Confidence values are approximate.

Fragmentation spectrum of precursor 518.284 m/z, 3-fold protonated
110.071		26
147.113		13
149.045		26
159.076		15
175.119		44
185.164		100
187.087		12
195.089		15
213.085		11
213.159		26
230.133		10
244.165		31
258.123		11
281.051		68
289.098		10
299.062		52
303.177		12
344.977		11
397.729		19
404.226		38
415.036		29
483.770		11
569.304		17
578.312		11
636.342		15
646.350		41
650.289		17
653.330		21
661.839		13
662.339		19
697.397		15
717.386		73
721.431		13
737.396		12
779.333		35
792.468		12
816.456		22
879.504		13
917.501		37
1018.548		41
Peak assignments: {"y1": 175.119, "y2": 303.177, "y3": 404.226, "y5": 646.350, "y6": 717.386, "y7": 816.456, "y8": 917.501, "y9": 1018.548, "y10^2": 578.312, "b2": 213.159, "b6": 636.342, "b7": 737.396, "y10-H2O^2": 569.304, "y12-H2O^2": 661.839, "y12-NH3^2": 662.339, "a2": 185.164, "internal-GH": 195.089, "imm H": 110.071}
Putative peptide: LVQGHTTVAELTQR
Match probability: 99%
Mods: none; Theoretical neutral mass: 1551.8369 Da; Matched intensity: 55%; Bonds covered: 10 of 13; Taxon: Bos taurus; Residues the ladder does not order: L1-V2, Q3-G4, E10-L11

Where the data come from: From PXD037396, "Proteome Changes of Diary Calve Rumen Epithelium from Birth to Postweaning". Species of origin: Bos taurus. Digestion was done with trypsin. Spectra were acquired by HCD fragmentation; the instrument was Q Exactive HF.